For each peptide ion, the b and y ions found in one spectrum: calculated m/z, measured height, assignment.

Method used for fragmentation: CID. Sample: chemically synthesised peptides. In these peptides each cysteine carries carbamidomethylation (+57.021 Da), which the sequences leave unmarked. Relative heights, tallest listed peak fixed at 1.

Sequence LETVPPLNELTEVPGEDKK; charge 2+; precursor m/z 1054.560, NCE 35
mz:344.182 | intensity:0.01 | label:b3
mz:390.235 | intensity:0.01 | label:y3
mz:443.250 | intensity:0.01 | label:b4
mz:673.352 | intensity:0.24 | label:y6
mz:750.440 | intensity:0.01 | label:b7
mz:772.420 | intensity:0.06 | label:y7
mz:784.912 | intensity:0.01 | label:y14++
mz:833.438 | intensity:1.00 | label:y15++
mz:864.483 | intensity:0.01 | label:b8
mz:882.973 | intensity:0.27 | label:y16++
mz:901.463 | intensity:0.01 | label:y8
mz:933.496 | intensity:0.07 | label:y17++
mz:981.507 | intensity:0.03 | label:b18++
mz:993.525 | intensity:0.09 | label:b9
mz:998.018 | intensity:0.03 | label:y18++
mz:1002.510 | intensity:0.05 | label:y9
mz:1106.609 | intensity:0.02 | label:b10
mz:1115.594 | intensity:0.03 | label:y10
mz:1244.637 | intensity:0.03 | label:y11
mz:1336.699 | intensity:0.03 | label:b12
mz:1358.680 | intensity:0.04 | label:y12
mz:1435.768 | intensity:0.06 | label:b13
mz:1568.817 | intensity:0.05 | label:y14
mz:1665.869 | intensity:0.41 | label:y15
mz:1718.885 | intensity:0.01 | label:b16
mz:1833.912 | intensity:0.02 | label:b17

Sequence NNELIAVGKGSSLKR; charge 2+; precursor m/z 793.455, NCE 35
mz:229.093 | intensity:0.02 | label:b2
mz:303.214 | intensity:0.01 | label:y2
mz:358.136 | intensity:0.17 | label:b3
mz:416.298 | intensity:0.02 | label:y3
mz:466.288 | intensity:0.01 | label:y9++
mz:470.267 | intensity:0.01 | label:b9++
mz:471.220 | intensity:0.17 | label:b4
mz:501.806 | intensity:0.03 | label:y10++
mz:503.330 | intensity:0.04 | label:y4
mz:542.293 | intensity:0.03 | label:b11++
mz:558.348 | intensity:0.05 | label:y11++
mz:584.304 | intensity:0.08 | label:b5
mz:585.809 | intensity:0.02 | label:b12++
mz:590.362 | intensity:0.07 | label:y5
mz:614.890 | intensity:0.15 | label:y12++
mz:647.383 | intensity:0.37 | label:y6
mz:655.341 | intensity:0.07 | label:b6
mz:679.412 | intensity:0.11 | label:y13++
mz:736.433 | intensity:0.05 | label:y14++
mz:754.409 | intensity:0.08 | label:b7
mz:775.478 | intensity:0.36 | label:y7
mz:811.431 | intensity:0.01 | label:b8
mz:832.500 | intensity:1.00 | label:y8
mz:931.568 | intensity:0.41 | label:y9
mz:939.526 | intensity:0.01 | label:b9
mz:996.547 | intensity:0.02 | label:b10
mz:1002.605 | intensity:0.84 | label:y10
mz:1083.579 | intensity:0.02 | label:b11
mz:1115.690 | intensity:0.38 | label:y11
mz:1228.774 | intensity:0.10 | label:y12
mz:1283.695 | intensity:0.02 | label:b13
mz:1357.816 | intensity:0.02 | label:y13
mz:1411.790 | intensity:0.14 | label:b14

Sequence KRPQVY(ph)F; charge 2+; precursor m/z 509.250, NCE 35
mz:166.086 | intensity:0.04 | label:y1
mz:285.203 | intensity:0.49 | label:b2
mz:305.195 | intensity:0.02 | label:b5++
mz:382.256 | intensity:0.02 | label:b3
mz:409.116 | intensity:0.57 | label:y2
mz:426.710 | intensity:0.90 | label:b6++
mz:445.202 | intensity:0.02 | label:y6++
mz:609.383 | intensity:0.91 | label:b5
mz:733.296 | intensity:1.00 | label:y5
mz:852.413 | intensity:0.08 | label:b6
mz:889.397 | intensity:0.04 | label:y6

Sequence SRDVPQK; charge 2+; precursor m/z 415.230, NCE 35
mz:147.113 | intensity:0.18 | label:y1
mz:244.140 | intensity:0.04 | label:b2
mz:275.171 | intensity:0.04 | label:y2
mz:278.148 | intensity:0.15 | label:b5++
mz:342.177 | intensity:0.11 | label:b6++
mz:359.167 | intensity:0.72 | label:b3
mz:371.714 | intensity:0.02 | label:y6++
mz:372.224 | intensity:0.35 | label:y3
mz:458.236 | intensity:0.87 | label:b4
mz:471.293 | intensity:0.53 | label:y4
mz:555.289 | intensity:0.10 | label:b5
mz:586.320 | intensity:0.06 | label:y5
mz:683.347 | intensity:1.00 | label:b6

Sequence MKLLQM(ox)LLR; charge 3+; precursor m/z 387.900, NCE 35
mz:175.119 | intensity:0.04 | label:y1
mz:243.659 | intensity:0.02 | label:b4++
mz:260.143 | intensity:0.08 | label:b2
mz:274.665 | intensity:0.04 | label:y4++
mz:288.203 | intensity:0.10 | label:y2
mz:307.688 | intensity:0.05 | label:b5++
mz:338.694 | intensity:0.08 | label:y5++
mz:373.227 | intensity:0.05 | label:b3
mz:381.206 | intensity:0.08 | label:b6++
mz:395.236 | intensity:0.02 | label:y6++
mz:401.287 | intensity:0.11 | label:y3
mz:437.748 | intensity:0.02 | label:b7++
mz:451.778 | intensity:0.27 | label:y7++
mz:486.311 | intensity:0.04 | label:b4
mz:515.826 | intensity:1.00 | label:y8++
mz:548.323 | intensity:0.14 | label:y4
mz:614.369 | intensity:0.01 | label:b5
mz:676.381 | intensity:0.03 | label:y5

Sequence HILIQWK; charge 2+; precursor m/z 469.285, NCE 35
mz:147.113 | intensity:0.02 | label:y1
mz:251.150 | intensity:0.36 | label:b2
mz:333.192 | intensity:0.08 | label:y2
mz:364.234 | intensity:0.04 | label:b3
mz:461.251 | intensity:0.06 | label:y3
mz:477.318 | intensity:0.03 | label:b4
mz:574.335 | intensity:0.10 | label:y4
mz:605.377 | intensity:0.09 | label:b5
mz:687.419 | intensity:1.00 | label:y5
mz:791.456 | intensity:0.08 | label:b6
mz:800.503 | intensity:0.23 | label:y6